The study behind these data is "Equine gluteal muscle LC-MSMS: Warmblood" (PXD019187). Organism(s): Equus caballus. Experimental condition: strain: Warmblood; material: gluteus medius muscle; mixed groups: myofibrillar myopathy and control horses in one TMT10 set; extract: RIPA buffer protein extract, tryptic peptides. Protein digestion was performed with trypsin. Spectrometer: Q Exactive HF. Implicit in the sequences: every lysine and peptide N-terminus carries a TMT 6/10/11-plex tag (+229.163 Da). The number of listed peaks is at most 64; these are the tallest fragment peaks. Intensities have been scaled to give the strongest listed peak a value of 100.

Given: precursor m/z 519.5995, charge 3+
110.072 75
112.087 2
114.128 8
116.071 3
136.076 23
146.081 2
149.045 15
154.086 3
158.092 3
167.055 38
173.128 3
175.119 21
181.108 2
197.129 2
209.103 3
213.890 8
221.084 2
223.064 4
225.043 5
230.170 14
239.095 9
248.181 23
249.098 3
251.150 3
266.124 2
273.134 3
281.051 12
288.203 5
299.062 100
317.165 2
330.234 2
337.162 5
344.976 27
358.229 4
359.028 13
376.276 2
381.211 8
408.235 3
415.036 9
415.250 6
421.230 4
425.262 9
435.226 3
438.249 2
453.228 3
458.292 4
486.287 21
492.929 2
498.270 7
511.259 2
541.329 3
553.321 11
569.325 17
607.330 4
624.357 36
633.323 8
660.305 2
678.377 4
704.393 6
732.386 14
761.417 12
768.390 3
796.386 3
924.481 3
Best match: QGAM(+15.99)YHAQHLR (very strong, 99%)
Elemental formula: C64[13C]4H106N21[15N]O18S; Calculated mass: 1555.7881 Da; Precursor error: -7.3 ppm; Explained intensity: 49%; Bond coverage: 10 of 10; From protein: Tensin 1 (TNS1, A0A3Q2H7S4); Residues: 631-641; Taxon: Equus caballus; Measured neutral mass: 1555.777 Da; Order not fixed by the main ion series: none
Fragment ions: 110.072 -> imm H; 112.087 -> imm R-NH3; 136.076 -> imm Y; 158.092 -> y1-NH3; 175.119 -> y1; 230.170 -> cleaved tag; 288.203 -> y2; 330.234 -> a1; 337.162 -> int HAQ; 358.229 -> b1; 381.211 -> y6++; 408.235 -> y3-NH3; 415.250 -> b2; 425.262 -> y3; 458.292 -> a3; 486.287 -> b3; 498.270 -> precursor-CH4SO+++; 553.321 -> y4; 569.325 -> b4-CH4SO; 607.330 -> y5-NH3; 624.357 -> y5; 633.323 -> b4; 732.386 -> b5-CH4SO; 761.417 -> y6; 768.390 -> a5; 796.386 -> b5; 924.481 -> y7